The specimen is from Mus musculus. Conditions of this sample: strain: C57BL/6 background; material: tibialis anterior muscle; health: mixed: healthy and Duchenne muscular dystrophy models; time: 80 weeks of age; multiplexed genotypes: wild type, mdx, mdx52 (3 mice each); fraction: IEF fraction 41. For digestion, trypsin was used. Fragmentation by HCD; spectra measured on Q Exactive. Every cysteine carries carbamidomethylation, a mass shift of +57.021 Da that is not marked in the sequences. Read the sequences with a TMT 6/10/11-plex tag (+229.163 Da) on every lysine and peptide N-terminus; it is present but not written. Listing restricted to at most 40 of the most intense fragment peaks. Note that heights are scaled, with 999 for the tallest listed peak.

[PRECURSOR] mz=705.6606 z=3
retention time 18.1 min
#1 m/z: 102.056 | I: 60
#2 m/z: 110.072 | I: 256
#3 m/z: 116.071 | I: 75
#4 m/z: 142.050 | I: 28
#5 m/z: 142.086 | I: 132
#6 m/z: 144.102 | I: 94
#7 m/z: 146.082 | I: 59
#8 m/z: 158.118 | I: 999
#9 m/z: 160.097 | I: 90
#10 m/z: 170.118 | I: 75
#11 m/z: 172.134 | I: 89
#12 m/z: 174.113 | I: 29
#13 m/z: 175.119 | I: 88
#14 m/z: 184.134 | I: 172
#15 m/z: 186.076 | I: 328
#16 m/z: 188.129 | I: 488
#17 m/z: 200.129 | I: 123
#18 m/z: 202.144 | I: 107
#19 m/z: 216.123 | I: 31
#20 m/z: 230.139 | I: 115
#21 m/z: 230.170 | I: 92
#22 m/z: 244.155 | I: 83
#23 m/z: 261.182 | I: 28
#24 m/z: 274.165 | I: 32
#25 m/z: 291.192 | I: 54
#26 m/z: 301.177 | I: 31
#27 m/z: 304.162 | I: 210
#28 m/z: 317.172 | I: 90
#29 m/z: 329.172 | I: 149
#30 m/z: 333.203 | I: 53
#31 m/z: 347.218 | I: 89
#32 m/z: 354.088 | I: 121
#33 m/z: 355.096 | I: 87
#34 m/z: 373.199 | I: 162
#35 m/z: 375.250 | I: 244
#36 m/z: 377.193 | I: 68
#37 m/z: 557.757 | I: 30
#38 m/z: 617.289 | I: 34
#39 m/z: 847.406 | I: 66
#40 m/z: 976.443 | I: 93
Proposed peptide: EDSTANEHFHTPTDER (90%)
Formula: C85[13C]4H132N25[15N]O34
Mass error: +4.5 ppm
Neutral mass: 2113.960 Da
Order not shown by the fragments: E1-N6, H8-T11, P12-D14
Ion assignments: immonium E = 102.056; immonium H = 110.072; y1 = 175.119; whole tag = 230.170; y2 = 304.162; y5 = 617.289; b6 = 847.406; b7 = 976.443